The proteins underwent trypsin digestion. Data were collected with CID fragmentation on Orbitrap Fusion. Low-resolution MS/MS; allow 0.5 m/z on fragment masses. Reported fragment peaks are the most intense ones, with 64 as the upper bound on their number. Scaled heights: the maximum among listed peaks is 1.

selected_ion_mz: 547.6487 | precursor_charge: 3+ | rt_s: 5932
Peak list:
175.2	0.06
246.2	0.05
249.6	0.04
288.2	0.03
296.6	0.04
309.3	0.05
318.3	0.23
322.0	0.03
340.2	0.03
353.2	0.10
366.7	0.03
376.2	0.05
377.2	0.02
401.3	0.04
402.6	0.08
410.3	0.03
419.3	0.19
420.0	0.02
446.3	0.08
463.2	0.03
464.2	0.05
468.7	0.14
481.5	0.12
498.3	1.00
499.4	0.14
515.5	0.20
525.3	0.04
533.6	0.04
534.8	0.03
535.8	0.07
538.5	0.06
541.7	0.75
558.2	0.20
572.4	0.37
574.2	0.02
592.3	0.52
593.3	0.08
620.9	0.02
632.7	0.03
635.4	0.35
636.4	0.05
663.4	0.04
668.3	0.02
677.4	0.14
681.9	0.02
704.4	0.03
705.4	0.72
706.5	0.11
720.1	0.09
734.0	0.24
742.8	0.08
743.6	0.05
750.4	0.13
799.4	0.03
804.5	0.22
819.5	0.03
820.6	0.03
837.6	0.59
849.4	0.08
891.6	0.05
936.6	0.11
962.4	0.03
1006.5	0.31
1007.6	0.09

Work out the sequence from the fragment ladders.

Precursor at m/z 547.6487 and 3+, hence neutral mass 1639.924 Da.

y-ion series, C-terminus onward, starting at 19.018 (water plus a proton):
y1 175.2: +156.2 = R
y2 288.2: +113.0 = L/I
y3 401.3: +113.1 = L/I
y4 498.3: +97.0 = P
y5 635.4: +137.1 = H
y6 750.4: +115.0 = D
y 936.6: +186.2 = a gap (could be W, or A + D, or E + G, or S + V, in either order)
Subtract the last y ion from the whole peptide (MH+): 704.3 = a gap of unknown composition

Series: b; read from: N-terminus; start: a proton (1.007):
b2 464.2: +463.2 = a gap (could be A + Y, or F + S, or H + P, or M(+15.99) + S, after taking off the terminal +229.16, in either order)
b3 592.3: +128.1 = Q
b4 705.4: +113.1 = L/I
b5 804.5: +99.1 = V
b6 891.6: +87.1 = S
b7 1006.5: +114.9 = D

These steps get as far as [gap 463.2]QLVSDHPLLR, leaving the gaps open. Read L as L or I.

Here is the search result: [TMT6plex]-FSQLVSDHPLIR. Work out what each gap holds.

- [TMT6plex]-FS: calculated 463.263, observed 463.2
Total: 1639.925 Da calculated, 1639.924 Da from the precursor.

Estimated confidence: confident
Peak identities: 498.3 is y4 | 541.7 is precursor-18^3 | 705.4 is b4 | 592.3 is b3 | 572.4 is b8^2 | 635.4 is y5 | 1006.5 is b7 | 734.0 is b11^2 | 318.3 is y5^2 | 804.5 is b5 | 419.3 is y7^2 | 677.4 is b10^2 or a4 | 499.4 is y4+i | 468.7 is y8^2 | 750.4 is y6 | 706.5 is b4+i | 936.6 is y8 | 353.2 is b4^2 | 1007.6 is b7+i | 593.3 is b3+i | 175.2 is y1 | 891.6 is b6 | 464.2 is b2 | 636.4 is y5+i | 249.6 is y4^2 | 525.3 is y9^2 | 401.3 is y3 | 288.2 is y2 | 819.5 is y7-18 | 632.7 is y11^2 | 620.9 is b9^2